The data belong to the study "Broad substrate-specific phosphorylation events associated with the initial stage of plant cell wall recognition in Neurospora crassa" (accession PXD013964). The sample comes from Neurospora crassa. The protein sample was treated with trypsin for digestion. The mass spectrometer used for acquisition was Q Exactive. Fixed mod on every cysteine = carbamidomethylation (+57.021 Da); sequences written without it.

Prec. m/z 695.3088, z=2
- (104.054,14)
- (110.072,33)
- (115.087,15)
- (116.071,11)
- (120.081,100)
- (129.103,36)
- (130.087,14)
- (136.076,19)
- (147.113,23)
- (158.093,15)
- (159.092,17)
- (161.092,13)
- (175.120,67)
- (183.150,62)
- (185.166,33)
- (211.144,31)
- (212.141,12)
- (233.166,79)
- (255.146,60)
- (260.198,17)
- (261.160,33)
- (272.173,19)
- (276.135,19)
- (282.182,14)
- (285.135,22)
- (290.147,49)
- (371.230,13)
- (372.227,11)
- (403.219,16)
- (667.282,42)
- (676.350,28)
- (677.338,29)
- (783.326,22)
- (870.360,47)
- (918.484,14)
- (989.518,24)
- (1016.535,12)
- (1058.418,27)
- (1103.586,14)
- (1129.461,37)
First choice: IFAGMSSGSFDDR
P(correct): 99%
Mods: none; Calculated mass: 1388.6031 Da; Matched intensity: 44%; Bond coverage: 6 of 12; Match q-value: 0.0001; Species: Neurospora crassa; Measured neutral mass: 1388.603 Da; Residues whose order the peaks leave open: I1-F2, G4-M5, S7-D11
What each peak is:
175.12: y1
290.15: y2
783.33: y7
870.36: y8
1058.42: y10
1129.46: y11
261.16: b2
158.09: y1-NH3
233.17: a2
276.14: FAG internal
104.05: imm(M)
120.08: imm(F)